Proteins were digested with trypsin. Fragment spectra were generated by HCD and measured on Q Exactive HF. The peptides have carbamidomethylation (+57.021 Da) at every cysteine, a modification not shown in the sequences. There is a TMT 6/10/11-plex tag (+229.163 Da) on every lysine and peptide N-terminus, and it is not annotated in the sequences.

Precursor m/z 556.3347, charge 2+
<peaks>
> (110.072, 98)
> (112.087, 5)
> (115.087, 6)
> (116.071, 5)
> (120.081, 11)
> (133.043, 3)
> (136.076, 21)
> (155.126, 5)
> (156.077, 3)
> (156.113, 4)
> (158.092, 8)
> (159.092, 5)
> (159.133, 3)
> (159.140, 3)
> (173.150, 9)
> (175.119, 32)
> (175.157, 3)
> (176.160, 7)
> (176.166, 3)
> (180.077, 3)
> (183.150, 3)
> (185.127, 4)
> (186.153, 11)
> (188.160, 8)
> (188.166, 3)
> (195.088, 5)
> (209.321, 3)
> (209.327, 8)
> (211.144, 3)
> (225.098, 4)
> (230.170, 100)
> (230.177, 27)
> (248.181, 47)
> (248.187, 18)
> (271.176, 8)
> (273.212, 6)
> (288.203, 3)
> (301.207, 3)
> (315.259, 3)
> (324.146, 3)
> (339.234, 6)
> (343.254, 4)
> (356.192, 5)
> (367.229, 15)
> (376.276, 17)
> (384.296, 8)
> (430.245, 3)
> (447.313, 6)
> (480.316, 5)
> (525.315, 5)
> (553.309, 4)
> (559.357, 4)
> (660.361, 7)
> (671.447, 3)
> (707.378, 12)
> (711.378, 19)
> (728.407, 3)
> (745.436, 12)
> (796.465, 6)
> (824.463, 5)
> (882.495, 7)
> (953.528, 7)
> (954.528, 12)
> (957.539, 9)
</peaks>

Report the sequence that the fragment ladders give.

With a charge of 2+, the precursor at m/z 556.3347 amounts to 1110.655 Da as a neutral molecule.

y-ion ladder, read starting at the C-terminus, from H2O plus a proton (19.018):
y1 175.119: +156.101 = R
y2 288.203: +113.084 = L/I
y 559.357: +271.154 = a gap (residues unknown)
y 745.436: +186.079 = W
Spacing between the final y ion and MH+: 366.23 = H with the terminal +229.16

With a proton (1.007) as the starting point, the b ladder from the N-terminus reads:
b1 367.229: +366.222 = H with the terminal +229.16
b2 553.309: +186.080 = W
b4 711.378: +158.069 = a gap (could be A + S, or G + T, in either order)
b5 824.463: +113.085 = L/I
Between the last b ion and the whole peptide (MH+ - H2O): 269.19 = a gap (could be L/I + R, in either order)

Reading, N- to C-terminus: HW<gap 158.069>LLR (unresolved stretches are given as masses). L is written for L/I.

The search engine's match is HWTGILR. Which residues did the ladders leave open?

TG weighs 158.069, for the gap of 158.069.
Whole peptide: calculated 1110.650 Da, measured 1110.655.

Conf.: very high
Fragment assignments: imm. H 110.07 | imm. R-17 112.09 | y1-17 158.09 | imm. W 159.09 | y1 175.12 | intact tag 230.17 | y2-17 271.18 | y2 288.20 | a1 339.23 | b4^2 356.19 | b1 367.23 | a2 525.32 | b2 553.31 | y5 559.36 | b4 711.38 | y6-17 728.41 | y6 745.44 | a5 796.47 | b5 824.46